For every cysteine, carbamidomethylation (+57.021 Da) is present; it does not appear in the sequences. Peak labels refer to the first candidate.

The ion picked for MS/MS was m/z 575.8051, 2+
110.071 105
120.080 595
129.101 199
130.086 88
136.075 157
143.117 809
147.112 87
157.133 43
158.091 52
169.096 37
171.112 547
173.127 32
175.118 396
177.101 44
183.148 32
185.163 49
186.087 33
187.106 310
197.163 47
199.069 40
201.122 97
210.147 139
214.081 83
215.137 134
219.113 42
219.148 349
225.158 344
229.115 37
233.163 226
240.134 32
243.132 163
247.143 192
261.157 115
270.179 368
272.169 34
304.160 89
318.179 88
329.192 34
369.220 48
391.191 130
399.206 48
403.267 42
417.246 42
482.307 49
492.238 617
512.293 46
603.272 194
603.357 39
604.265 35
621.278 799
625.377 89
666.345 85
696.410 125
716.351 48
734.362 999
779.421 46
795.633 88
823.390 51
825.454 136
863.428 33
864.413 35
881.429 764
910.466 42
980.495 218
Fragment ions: 175.118 is y1; 304.160 is y2; 391.191 is y3; 492.238 is y4; 621.278 is y5; 734.362 is y6; 881.429 is y7; 980.495 is y8; 171.112 is b2; 270.179 is b3; 417.246 is b4; 158.091 is y1-17; 603.272 is y5-18; 716.351 is y6-18; 863.428 is y7-18; 143.117 is a2; 215.137 is internal-LE-28; 219.148 is internal-VF-28; 233.163 is internal-FL-28; 243.132 is internal-LE; 247.143 is internal-VF; 261.157 is internal-FL; 120.080 is imm F
Candidate sequences:
#1 GIVFLETSER 0.99
Modifications: none
Elemental formula: C51H83N13O17
Monoisotopic mass: 1149.6030 Da
Mass error: -6.4 ppm
Share of listed intensity explained: 71%
Bonds covered: 8 of 9
From protein: Alpha-1,4-N-acetylglucosaminyltransferase (A4GNT, Q9UNA3)
Neutral mass: 1149.596 Da
Stretches of unproven order: G1-I2

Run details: The sample under study is from Homo sapiens. The digest was prepared with trypsin. Frag. method: HCD.